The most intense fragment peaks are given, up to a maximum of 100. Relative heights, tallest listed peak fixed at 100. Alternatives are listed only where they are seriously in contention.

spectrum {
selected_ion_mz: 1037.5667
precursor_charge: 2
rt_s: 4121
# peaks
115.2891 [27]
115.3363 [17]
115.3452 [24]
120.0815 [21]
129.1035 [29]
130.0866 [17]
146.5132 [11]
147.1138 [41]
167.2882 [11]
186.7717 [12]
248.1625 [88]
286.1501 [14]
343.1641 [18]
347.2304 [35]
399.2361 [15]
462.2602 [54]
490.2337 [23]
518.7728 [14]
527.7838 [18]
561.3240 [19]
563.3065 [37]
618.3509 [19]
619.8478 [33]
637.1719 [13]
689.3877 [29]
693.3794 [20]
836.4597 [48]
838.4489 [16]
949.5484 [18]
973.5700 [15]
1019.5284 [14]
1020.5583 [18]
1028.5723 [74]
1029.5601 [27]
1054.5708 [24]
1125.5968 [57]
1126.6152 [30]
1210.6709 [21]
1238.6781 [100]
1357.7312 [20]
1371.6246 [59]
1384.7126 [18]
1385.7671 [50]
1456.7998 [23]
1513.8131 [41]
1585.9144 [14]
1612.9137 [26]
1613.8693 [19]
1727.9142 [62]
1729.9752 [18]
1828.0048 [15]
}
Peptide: ERLPGISETAAIFAGVDVTK, 99%
Modifications: none; Molecular formula: C92H152N24O30; Calculated mass: 2073.1106 Da; Precursor error: +4.0 ppm; Intensity explained: 73%; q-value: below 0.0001; Protein's organism: Saccharomyces cerevisiae
Marked peaks: 120.0815 Imm-F, 129.1035 y1-H2O, 130.0866 y1-NH3, 147.1138 y1, 248.1625 y2, 286.1501 b2, 343.1641 int AGVD, 347.2304 y3, 399.2361 b3, 462.2602 y4, 518.7728 b10-H2O²⁺, 527.7838 b10²⁺, 561.3240 y5, 563.3065 b11²⁺, 618.3509 y6, 619.8478 b12²⁺, 689.3877 y7, 693.3794 b13²⁺, 836.4597 y8, 838.4489 y17²⁺, 949.5484 y9, 1020.5583 y10, 1028.5723 precursor-H2O²⁺, 1054.5708 b10, 1125.5968 b11, 1238.6781 b12, 1385.7671 b13, 1456.7998 b14, 1513.8131 b15, 1612.9137 b16, 1727.9142 b17

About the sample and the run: Source species: Saccharomyces cerevisiae. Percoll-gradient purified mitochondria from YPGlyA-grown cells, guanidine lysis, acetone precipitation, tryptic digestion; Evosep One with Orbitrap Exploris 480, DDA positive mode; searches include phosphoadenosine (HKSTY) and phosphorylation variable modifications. Experimental condition: material: mitochondria; genotype: fmp40 deletion; method: Orbitrap Exploris 480, DDA positive mode. The digest was prepared with trypsin. Acquired with HCD fragmentation.